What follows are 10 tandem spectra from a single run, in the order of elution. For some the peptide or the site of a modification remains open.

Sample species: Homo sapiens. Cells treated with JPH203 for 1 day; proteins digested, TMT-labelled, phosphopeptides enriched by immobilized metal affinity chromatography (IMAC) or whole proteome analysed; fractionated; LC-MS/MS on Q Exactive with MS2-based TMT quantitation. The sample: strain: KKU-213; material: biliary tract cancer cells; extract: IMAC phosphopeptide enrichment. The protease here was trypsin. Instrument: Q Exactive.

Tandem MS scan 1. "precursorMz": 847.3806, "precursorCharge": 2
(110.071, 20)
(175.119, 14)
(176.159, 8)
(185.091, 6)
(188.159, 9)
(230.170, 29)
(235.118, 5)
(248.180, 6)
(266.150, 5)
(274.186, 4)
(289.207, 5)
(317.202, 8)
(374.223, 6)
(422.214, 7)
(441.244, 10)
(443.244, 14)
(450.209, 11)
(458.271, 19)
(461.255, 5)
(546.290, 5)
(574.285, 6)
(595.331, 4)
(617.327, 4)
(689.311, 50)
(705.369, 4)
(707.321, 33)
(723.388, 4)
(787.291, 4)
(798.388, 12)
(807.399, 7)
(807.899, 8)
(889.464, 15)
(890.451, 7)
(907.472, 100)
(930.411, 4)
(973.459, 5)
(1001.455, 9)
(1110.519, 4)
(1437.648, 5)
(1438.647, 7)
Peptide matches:
1. (tmt)-SGS(ph)MDPSGAHPSVR [99%]
Interpreted peaks: H immonium (110.07) | y1 (175.12) | internal PS (185.09) | whole tag (230.17) | internal HP (235.12) | y2 (274.19) | a1 (289.21) | b1 (317.20) | b2 (374.22) | y4-NH3 (441.24) | b3-H3PO4 (443.24) | internal PSGAH (450.21) | y4 (458.27) | b4-H3PO4 (574.29) | y5 (595.33) | b5-H3PO4 (689.31) | y7 (723.39) | b5 (787.29) | parent-H3PO4^2 (798.39) | y9-H2O (889.46) | y9-NH3 (890.45) | y9 (907.47) | b8-H3PO4 (930.41) | b9-H3PO4 (1001.46)

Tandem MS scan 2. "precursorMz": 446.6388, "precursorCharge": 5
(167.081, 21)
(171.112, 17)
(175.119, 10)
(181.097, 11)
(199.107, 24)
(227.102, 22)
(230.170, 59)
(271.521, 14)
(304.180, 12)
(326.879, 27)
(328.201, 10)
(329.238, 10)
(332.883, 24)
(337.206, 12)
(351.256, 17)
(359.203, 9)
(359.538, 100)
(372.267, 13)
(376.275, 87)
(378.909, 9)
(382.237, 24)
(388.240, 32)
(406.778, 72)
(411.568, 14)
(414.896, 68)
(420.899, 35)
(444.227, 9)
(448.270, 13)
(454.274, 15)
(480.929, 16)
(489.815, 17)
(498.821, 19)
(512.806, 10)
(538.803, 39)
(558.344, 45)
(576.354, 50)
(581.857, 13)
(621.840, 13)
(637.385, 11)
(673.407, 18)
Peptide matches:
1. (tmt)-K(tmt)RS(ph)PS(ph)PSPTPEAK(tmt) [55%]
2. (tmt)-K(tmt)RS(ph)PSPS(ph)PTPEAK(tmt) [25%]
3. (tmt)-K(tmt)RS(ph)PSPSPT(ph)PEAK(tmt) [15%]
Same sequence; the site is what is uncertain.
Interpreted peaks for the first candidate: whole tag (230.17) | b3^3 (304.18) | y4-H2O^2 (328.20) | y4^2 (337.21) | b2^2 (372.27) | y1 (376.28) | b3-H3PO4^2 (406.78) | b5-H3PO4^2 (538.80) | y3-H2O (558.34) | y3 (576.35) | y4 (673.41)

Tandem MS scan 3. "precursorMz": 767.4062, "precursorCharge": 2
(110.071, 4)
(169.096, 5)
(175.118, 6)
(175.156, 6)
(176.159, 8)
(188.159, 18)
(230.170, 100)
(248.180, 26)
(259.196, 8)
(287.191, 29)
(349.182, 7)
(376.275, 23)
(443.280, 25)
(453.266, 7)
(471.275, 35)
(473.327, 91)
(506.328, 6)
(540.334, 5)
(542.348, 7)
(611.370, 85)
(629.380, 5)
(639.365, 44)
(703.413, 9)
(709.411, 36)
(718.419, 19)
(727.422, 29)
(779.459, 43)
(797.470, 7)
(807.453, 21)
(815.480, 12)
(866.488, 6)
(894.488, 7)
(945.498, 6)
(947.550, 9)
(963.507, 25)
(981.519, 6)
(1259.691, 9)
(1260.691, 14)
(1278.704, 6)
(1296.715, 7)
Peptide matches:
1. (tmt)-GPSPAPASS(ph)PK(tmt) [99%]
Interpreted peaks: internal PA (169.10) | whole tag (230.17) | a1 (259.20) | b1 (287.19) | y1 (376.28) | a3 (443.28) | b3-H2O (453.27) | b3 (471.28) | y2 (473.33) | y3-H3PO4 (542.35) | a5 (611.37) | y4-H3PO4 (629.38) | b5 (639.37) | parent-H3PO4^2 (718.42) | a7 (779.46) | y6-H3PO4 (797.47) | b7 (807.45) | a8 (866.49) | b8 (894.49) | b9-H3PO4 (963.51)

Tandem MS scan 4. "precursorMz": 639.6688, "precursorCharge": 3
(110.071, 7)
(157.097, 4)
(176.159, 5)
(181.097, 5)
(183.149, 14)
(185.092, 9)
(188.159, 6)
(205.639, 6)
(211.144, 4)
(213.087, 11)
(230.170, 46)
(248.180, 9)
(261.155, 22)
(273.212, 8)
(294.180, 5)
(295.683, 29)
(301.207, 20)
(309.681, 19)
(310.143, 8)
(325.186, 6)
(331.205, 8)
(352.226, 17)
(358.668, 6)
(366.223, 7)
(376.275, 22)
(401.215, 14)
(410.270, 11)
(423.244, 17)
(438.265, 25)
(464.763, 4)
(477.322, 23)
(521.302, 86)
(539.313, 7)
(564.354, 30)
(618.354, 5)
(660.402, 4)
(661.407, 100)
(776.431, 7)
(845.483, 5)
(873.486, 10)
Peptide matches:
1. (tmt)-AHT(ph)PLNTPDPSTK(tmt) [99%]
Interpreted peaks: H immonium (110.07) | internal PS-CO (157.10) | internal PL-CO (183.15) | internal PS (185.09) | internal PL (211.14) | internal PD (213.09) | whole tag (230.17) | b3-H3PO4^2 (261.16) | a1 (273.21) | b1 (301.21) | b4-H3PO4^2 (309.68) | b3^2 (310.14) | internal PLN (325.19) | y4^2 (331.21) | b4^2 (358.67) | b5-H3PO4^2 (366.22) | y1 (376.28) | a2 (410.27) | b6-H3PO4^2 (423.24) | b2 (438.27) | y2 (477.32) | b3-H3PO4 (521.30) | y3 (564.35) | b4-H3PO4 (618.35) | y4 (661.41) | y5 (776.43) | b6-H3PO4 (845.48) | y6 (873.49)

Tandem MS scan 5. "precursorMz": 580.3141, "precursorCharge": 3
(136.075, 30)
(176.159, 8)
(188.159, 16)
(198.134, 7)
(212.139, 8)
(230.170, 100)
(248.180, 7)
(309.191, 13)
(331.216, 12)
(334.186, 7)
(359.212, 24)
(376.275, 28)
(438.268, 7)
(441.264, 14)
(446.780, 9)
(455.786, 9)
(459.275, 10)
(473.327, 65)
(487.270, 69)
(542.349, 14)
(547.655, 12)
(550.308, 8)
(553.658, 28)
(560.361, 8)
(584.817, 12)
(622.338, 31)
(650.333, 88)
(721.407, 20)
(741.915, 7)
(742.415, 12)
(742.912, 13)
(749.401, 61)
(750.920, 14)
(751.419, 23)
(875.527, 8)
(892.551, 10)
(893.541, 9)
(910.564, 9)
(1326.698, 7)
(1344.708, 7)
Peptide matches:
1. (tmt)-EQYVPPRS(ph)PK(tmt) [99%]
Interpreted peaks: Y immonium (136.08) | whole tag (230.17) | a1 (331.22) | b1 (359.21) | y1 (376.28) | y6-H3PO4^2 (446.78) | a2 (459.28) | y2 (473.33) | b2 (487.27) | y3-H3PO4 (542.35) | parent-H3PO4^3 (547.66) | b7^2 (550.31) | b8-H3PO4^2 (584.82) | a3 (622.34) | b3 (650.33) | a4 (721.41) | b4 (749.40) | y6-H3PO4 (892.55)

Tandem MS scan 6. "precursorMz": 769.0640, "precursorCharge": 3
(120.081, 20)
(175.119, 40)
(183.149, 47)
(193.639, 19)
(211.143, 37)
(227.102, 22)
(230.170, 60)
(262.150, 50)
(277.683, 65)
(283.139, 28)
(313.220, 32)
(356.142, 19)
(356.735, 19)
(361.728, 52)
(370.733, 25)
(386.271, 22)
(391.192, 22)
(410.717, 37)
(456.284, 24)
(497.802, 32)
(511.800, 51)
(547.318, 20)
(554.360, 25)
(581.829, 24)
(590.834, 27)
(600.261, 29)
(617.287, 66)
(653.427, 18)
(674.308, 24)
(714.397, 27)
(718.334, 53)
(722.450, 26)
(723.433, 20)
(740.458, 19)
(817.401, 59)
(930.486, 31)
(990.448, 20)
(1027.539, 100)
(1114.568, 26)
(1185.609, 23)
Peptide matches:
1. (tmt)-RVS(ph)VSPGQASPLVTPEESR [90%]
2. (tmt)-RVSVS(ph)PGQASPLVTPEESR [10%]
Same sequence; the site is what is uncertain.
Interpreted peaks for the first candidate: y1 (175.12) | internal PL-CO (183.15) | b1^2 (193.64) | internal PL (211.14) | internal PE (227.10) | whole tag (230.17) | y2 (262.15) | b3-H3PO4^2 (277.68) | internal PGQ (283.14) | internal PEE (356.14) | b5-H3PO4^2 (370.73) | b1 (386.27) | y3 (391.19) | b5-H2O^2 (410.72) | b8-H3PO4^2 (511.80) | b9-H3PO4^2 (547.32) | b3-H3PO4 (554.36) | b10-H3PO4^2 (590.83) | y5-NH3 (600.26) | y5 (617.29) | b4-H3PO4 (653.43) | y6 (718.33) | b5-H3PO4 (740.46) | y7 (817.40) | y8 (930.49) | y9 (1027.54) | y10 (1114.57) | y11 (1185.61)

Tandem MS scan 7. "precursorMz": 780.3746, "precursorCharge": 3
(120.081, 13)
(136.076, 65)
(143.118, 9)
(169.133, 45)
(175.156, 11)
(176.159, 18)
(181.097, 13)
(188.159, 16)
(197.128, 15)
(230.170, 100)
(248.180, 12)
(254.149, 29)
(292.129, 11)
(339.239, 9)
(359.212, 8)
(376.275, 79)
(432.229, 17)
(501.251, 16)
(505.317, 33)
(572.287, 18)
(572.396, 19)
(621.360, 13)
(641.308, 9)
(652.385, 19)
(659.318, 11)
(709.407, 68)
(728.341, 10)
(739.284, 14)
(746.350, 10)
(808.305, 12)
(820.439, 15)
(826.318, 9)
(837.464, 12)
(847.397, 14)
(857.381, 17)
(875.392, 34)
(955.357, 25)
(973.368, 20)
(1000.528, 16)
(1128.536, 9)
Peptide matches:
1. (tmt)-SDS(ph)ASSEPVGIYQGFEK(tmt) [85%]
2. something unlisted [15%]
Interpreted peaks: F immonium (120.08) | Y immonium (136.08) | internal PV-CO (169.13) | internal PV (197.13) | whole tag (230.17) | internal PVG (254.15) | internal YQ (292.13) | y1 (376.28) | b2 (432.23) | b3-H3PO4 (501.25) | y2 (505.32) | b4-H3PO4 (572.29) | y3 (652.39) | b5-H3PO4 (659.32) | y4 (709.41) | b5-H2O (739.28) | b6-H3PO4 (746.35) | y5-NH3 (820.44) | b6-H2O (826.32) | y5 (837.46) | b7-H3PO4 (875.39) | b7-H2O (955.36) | b7 (973.37) | y6 (1000.53) | b10-H3PO4 (1128.54)

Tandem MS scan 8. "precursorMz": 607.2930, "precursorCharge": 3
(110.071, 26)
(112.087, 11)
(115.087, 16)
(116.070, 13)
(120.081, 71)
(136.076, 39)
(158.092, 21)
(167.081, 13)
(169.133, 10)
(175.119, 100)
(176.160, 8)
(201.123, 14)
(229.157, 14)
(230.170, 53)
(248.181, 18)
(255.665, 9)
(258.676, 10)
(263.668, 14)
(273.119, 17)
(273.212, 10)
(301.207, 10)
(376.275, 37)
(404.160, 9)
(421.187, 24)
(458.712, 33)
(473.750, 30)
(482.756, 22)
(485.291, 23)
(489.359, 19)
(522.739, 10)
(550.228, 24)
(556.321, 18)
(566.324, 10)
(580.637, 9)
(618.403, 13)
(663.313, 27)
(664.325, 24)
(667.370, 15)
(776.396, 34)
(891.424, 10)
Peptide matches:
1. (tmt)-ARS(ph)GTFDLLEMDR [85%]
2. (tmt)-ARSGT(ph)FDLLEMDR [10%]
Same sequence; the site is what is uncertain.
Interpreted peaks for the first candidate: R-NH3 immonium (112.09) | F immonium (120.08) | y1-NH3 (158.09) | y1 (175.12) | b2^2 (229.16) | whole tag (230.17) | b3-H3PO4^2 (263.67) | y2-NH3 (273.12) | a1 (273.21) | b1 (301.21) | y3-NH3 (404.16) | y3 (421.19) | b7-H3PO4^2 (473.75) | b7^2 (522.74) | y4 (550.23) | y5 (663.31) | y6 (776.40) | y7 (891.42)

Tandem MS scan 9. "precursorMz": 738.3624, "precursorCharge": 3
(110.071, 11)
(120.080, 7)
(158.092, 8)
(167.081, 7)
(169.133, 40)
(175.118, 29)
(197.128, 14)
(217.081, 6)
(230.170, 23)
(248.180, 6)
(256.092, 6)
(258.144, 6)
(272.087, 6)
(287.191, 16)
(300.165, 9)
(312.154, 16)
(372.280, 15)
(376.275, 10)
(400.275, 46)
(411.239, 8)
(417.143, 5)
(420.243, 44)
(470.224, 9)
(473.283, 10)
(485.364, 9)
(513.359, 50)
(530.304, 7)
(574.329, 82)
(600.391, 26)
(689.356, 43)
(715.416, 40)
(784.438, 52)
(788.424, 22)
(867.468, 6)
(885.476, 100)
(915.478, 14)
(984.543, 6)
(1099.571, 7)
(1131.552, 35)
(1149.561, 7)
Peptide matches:
1. (tmt)-GLLSDS(ph)MTDVPVDTGVAAR [90%]
2. (tmt)-GLLSDSMT(ph)DVPVDTGVAAR [10%]
Same sequence; the site is what is uncertain.
Interpreted peaks for the first candidate: y1-NH3 (158.09) | internal VP-CO (169.13) | y1 (175.12) | internal VP (197.13) | internal TD (217.08) | whole tag (230.17) | internal TGV (258.14) | b1 (287.19) | y3-NH3 (300.17) | internal DVP (312.15) | a2 (372.28) | b2 (400.28) | internal PVDTG (470.22) | y5 (473.28) | a3 (485.36) | b3 (513.36) | y6 (574.33) | b4 (600.39) | y7 (689.36) | b5 (715.42) | b6-H3PO4 (784.44) | y8 (788.42) | y9-H2O (867.47) | y9 (885.48) | b7-H3PO4 (915.48) | y10 (984.54) | y11 (1099.57) | b9-H3PO4 (1131.55)

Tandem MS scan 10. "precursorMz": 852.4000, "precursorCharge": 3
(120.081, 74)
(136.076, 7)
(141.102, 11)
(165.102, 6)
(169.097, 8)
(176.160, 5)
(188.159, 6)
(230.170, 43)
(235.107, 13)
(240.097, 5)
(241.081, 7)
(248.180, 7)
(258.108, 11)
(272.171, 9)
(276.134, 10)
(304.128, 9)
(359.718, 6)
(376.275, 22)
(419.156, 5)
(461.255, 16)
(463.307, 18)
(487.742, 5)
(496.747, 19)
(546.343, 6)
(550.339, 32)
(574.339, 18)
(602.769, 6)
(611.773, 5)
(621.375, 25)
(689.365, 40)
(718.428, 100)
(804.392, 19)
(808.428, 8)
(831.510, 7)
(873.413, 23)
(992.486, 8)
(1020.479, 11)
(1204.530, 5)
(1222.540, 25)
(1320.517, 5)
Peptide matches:
1. (tmt)-SGSLDDS(ph)FSDFQELPASSK(tmt) [85%]
2. (tmt)-SGSLDDSFS(ph)DFQELPASSK(tmt) [10%]
Same sequence; the site is what is uncertain.
Interpreted peaks for the first candidate: F immonium (120.08) | internal PA-CO (141.10) | internal PA (169.10) | whole tag (230.17) | internal FS (235.11) | internal QE-H2O (240.10) | internal QE (258.11) | internal FQ (276.13) | y5^2 (359.72) | y1 (376.28) | b3 (461.26) | y2 (463.31) | a4 (546.34) | y3 (550.34) | b4 (574.34) | y4 (621.38) | b5 (689.37) | y5 (718.43) | b6 (804.39) | y6 (831.51) | b7-H3PO4 (873.41) | b8-H3PO4 (1020.48) | b10-H3PO4 (1222.54) | b10 (1320.52)